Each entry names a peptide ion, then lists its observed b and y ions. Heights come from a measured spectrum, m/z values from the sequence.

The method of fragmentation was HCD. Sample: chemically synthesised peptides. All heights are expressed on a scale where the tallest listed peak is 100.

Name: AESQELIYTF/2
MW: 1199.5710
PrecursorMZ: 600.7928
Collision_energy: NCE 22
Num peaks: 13
166.086 100 y1
201.087 22 b2
267.134 95 y2
416.178 6 b4
430.197 57 y3
543.281 14 y4
545.220 13 b5
656.365 4 y5
658.304 42 b6
771.388 63 b7
785.408 5 y6
934.452 33 b8
1035.499 30 b9

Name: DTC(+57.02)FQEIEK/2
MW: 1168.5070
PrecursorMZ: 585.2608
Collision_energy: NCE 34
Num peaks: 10
147.113 100 y1
217.082 26 b2
276.155 15 y2
377.113 6 b3
389.239 17 y3
477.223 14 y7^2
518.282 17 y4
646.341 24 y5
793.409 34 y6
953.440 27 y7

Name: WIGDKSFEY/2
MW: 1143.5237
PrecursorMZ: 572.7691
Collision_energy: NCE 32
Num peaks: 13
182.081 51 y1
300.171 16 b2
311.124 6 y2
458.192 2 y3
472.219 4 b4
545.224 3 y4
673.319 12 y5
687.346 3 b6
788.346 7 y6
834.414 3 b7
845.368 100 y7
958.452 28 y8
963.457 6 b8

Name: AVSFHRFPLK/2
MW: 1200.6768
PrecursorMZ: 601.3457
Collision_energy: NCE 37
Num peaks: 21
147.113 86 y1
171.113 51 b2
258.145 31 b3
260.197 18 y2
349.690 6 b6^2
357.250 29 y3
399.243 20 y6^2
423.224 20 b7^2
471.751 5 b8^2
472.777 16 y7^2
504.318 13 y4
516.293 38 y8^2
542.272 3 b5
565.827 11 y9^2
660.419 36 y5
698.373 24 b6
797.478 55 y6
845.442 13 b7
944.547 26 y7
1031.578 100 y8
1055.578 5 b9

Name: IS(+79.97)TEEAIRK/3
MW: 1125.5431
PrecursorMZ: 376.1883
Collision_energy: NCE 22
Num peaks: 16
147.113 13 y1
208.653 3 y3^2
244.171 37 y4^2
281.090 10 b2
303.214 18 y2
308.692 9 y5^2
373.214 22 y6^2
416.298 34 y3
423.738 55 y7^2
487.335 47 y4
507.237 100 y8^2
511.180 11 b4
616.378 49 y5
640.223 9 b5
711.260 2 b6
745.420 14 y6

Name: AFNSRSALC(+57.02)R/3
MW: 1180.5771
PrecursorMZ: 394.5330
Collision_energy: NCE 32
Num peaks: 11
175.119 17 y1
219.113 4 b2
335.150 5 y2
381.706 2 y6^2
425.222 15 y7^2
448.234 6 y3
482.243 100 y8^2
519.271 6 y4
555.777 45 y9^2
606.303 15 y5
663.321 1 b6

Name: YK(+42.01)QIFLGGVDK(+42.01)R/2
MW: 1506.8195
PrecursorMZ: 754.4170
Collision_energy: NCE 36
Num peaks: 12
175.119 21 y1
334.176 10 b2
345.224 100 y2
460.251 3 y3
462.235 20 b3
575.319 7 b4
616.341 8 y5
673.363 54 y6
786.447 37 y7
933.515 90 y8
1046.599 52 y9
1174.658 30 y10